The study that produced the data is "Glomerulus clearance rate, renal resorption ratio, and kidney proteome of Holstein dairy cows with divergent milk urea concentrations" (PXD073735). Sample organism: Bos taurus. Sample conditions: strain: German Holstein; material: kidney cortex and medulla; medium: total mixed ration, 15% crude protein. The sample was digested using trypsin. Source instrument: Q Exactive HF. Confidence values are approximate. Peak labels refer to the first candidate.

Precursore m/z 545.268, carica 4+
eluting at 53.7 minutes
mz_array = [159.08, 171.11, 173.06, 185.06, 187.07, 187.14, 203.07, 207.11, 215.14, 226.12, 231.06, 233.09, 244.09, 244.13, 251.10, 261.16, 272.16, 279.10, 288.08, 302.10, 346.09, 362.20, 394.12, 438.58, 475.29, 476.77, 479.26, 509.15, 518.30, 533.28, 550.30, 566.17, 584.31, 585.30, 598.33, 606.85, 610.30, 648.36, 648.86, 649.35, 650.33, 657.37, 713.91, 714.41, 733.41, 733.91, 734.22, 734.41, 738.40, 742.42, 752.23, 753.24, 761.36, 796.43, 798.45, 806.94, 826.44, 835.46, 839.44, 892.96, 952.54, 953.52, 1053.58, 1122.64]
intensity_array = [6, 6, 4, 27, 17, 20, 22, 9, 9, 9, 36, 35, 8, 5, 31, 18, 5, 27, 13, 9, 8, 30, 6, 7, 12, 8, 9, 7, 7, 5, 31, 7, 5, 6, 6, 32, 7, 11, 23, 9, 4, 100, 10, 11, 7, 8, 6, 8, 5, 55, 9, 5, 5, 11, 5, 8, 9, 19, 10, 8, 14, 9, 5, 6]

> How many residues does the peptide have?
Peptide length = 19 residues.

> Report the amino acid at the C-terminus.
Lysine, K.

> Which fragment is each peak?
y11²⁺ at 657.37; y13²⁺ at 742.42; int(DD) at 231.06; y10²⁺ at 606.85; a2 at 251.10; y9²⁺ at 550.30; y3 at 362.20; b2 at 279.10; y11-NH3²⁺ at 648.86; int(DD-CO) at 203.07; int(IT-CO) at 187.14; y15²⁺ at 835.46; y2 at 261.16; int(GE) at 187.07; y8 at 952.54; int(DDG) at 288.08; y4 at 475.29; y7 at 796.43; y12²⁺ M+1 at 714.41; y11-H2O²⁺ at 648.36; y12²⁺ at 713.91; int(IT) at 215.14; y15-H2O²⁺ at 826.44; b7 at 752.23; int(DGE) at 302.10; y13-NH3²⁺ M+1 at 734.41; y14²⁺ at 806.94; y13-NH3²⁺ at 733.91; int(DDD) at 346.09; y16²⁺ at 892.96; y8²⁺ at 476.77; int(GEG) at 244.09; b4 at 509.15; y13-H2O²⁺ at 733.41; y11³⁺ at 438.58; b5 at 566.17; b7-H2O at 734.22; y10-NH3²⁺ at 598.33; int(GE-CO) at 159.08; int(GI) at 171.11; b3 at 394.12; y2-NH3 at 244.13; int(GIT) at 272.16; int(DG) at 173.06

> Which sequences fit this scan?
YDDDGEGITLFRPSHLTNK, probability 0.99

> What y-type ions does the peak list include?
y2, y3, y4, y7, y8, y9, y10, y11, y12, y13, y14, y15 and y16.

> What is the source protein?
Protein disulfide-isomerase A3 (PDIA3, P38657), residues 196 to 214.

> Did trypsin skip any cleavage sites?
Count: 0.

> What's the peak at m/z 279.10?
You are looking at b2 at m/z 279.10, which corresponds to the first 2 residues (YD), charge 1+.